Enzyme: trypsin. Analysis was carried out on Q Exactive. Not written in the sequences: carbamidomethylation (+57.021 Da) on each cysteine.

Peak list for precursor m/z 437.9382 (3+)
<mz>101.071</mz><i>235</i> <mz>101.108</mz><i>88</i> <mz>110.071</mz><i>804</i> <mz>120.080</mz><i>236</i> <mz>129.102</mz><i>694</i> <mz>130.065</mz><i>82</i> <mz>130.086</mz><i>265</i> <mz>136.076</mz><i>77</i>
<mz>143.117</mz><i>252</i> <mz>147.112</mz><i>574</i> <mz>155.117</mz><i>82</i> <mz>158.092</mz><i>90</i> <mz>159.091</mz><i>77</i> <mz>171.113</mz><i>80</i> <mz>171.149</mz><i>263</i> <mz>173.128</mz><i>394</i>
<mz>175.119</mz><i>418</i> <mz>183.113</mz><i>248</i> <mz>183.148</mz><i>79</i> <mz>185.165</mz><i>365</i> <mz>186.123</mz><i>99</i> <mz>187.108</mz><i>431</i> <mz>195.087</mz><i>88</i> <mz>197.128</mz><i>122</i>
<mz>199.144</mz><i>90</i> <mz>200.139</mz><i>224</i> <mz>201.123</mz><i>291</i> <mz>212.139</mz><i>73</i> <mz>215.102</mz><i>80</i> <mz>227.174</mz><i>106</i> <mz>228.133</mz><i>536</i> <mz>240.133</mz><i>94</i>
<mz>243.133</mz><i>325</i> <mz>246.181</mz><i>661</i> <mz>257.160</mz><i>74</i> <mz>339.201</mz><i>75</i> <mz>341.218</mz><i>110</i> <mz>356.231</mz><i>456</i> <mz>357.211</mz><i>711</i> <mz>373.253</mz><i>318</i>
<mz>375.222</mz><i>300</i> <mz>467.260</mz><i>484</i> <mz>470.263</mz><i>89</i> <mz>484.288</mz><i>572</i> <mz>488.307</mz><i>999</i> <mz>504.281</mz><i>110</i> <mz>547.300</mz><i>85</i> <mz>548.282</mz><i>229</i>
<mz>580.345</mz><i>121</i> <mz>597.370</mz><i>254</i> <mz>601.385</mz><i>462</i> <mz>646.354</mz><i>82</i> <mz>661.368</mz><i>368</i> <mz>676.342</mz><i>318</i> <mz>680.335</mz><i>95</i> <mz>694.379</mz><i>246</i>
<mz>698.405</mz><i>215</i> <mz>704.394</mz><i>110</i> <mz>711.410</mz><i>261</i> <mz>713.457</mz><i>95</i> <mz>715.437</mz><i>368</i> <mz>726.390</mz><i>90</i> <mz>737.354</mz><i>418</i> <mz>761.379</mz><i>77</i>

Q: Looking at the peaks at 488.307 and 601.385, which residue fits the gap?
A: Delta = 113.078; match: leucine or isoleucine (L/I) (residue mass 113.084).

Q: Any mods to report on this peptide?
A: Nope.

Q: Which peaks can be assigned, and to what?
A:
147.112: y1
246.181: y2
375.222: y3
488.307: y4
601.385: y5
715.437: y6
257.160: b2
356.231: b3
484.288: b4
597.370: b5
711.410: b6
129.102: y1-H2O
130.086: y1-NH3
357.211: y3-H2O
698.405: y6-NH3
240.133: b2-NH3
120.080: b2-H2O++
339.201: b3-NH3
467.260: b4-NH3
580.345: b5-NH3
694.379: b6-NH3
101.108: a1
200.139: int QV-CO
227.174: int IL
228.133: int QV
243.133: int LE
341.218: int VQL
470.263: int NILE
101.071: immonium Q

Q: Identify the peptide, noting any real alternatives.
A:
#1 KQVQLNILEVK (99%)